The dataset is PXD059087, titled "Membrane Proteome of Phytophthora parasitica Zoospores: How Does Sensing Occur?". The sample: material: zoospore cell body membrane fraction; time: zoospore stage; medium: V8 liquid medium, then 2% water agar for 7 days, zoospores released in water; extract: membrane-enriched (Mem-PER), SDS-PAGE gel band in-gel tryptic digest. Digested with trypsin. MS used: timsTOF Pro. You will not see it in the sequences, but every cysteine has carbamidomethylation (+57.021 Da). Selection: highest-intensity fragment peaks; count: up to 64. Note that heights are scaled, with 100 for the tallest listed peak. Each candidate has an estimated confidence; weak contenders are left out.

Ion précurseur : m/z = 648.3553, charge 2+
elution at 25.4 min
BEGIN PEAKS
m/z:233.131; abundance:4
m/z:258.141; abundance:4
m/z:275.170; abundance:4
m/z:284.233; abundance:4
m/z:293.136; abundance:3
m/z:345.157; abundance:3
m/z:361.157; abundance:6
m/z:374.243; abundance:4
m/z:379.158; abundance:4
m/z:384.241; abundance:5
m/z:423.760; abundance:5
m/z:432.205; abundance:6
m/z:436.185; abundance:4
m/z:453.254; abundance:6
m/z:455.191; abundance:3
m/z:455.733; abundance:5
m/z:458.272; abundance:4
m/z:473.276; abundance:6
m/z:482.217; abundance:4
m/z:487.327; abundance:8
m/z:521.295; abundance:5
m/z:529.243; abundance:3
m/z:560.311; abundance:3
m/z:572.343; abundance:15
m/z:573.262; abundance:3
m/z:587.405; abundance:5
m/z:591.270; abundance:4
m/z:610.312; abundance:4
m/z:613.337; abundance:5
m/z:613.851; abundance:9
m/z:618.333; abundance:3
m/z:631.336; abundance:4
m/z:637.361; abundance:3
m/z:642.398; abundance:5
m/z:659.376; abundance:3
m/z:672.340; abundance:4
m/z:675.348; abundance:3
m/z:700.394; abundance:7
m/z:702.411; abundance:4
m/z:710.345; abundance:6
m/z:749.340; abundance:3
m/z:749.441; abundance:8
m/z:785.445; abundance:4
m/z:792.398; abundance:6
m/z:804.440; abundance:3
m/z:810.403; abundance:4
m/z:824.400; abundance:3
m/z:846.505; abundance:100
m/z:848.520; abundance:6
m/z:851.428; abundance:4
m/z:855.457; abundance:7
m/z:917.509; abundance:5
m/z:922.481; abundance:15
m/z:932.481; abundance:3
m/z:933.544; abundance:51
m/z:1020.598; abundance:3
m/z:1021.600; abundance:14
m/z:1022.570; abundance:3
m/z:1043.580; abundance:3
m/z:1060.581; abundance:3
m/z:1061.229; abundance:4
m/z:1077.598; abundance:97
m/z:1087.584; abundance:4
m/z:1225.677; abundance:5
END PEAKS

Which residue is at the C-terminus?
K, that is, lysine.

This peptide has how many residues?
Peptide length = 12 residues.

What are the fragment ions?
275.170 = y2 +QK, 374.243 = y3 +V, 487.327 = y4 +I, 749.441 = y6 +YV, 846.505 = y7 +P, 423.760 = y7^2, 933.544 = y8 +S, 1077.598 = y10 +GS, 922.481 = b9, 258.141 = y2-NH3, 458.272 = y8-H2O^2, 1060.581 = y10-NH3, 345.157 = b4-H2O, 529.243 = b6-H2O, 473.276 = PYVI internal, 572.343 = PYVIV internal

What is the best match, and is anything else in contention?
AFGSSPYVIVQK
Posterior probability: 99%
Runners-up: nothing close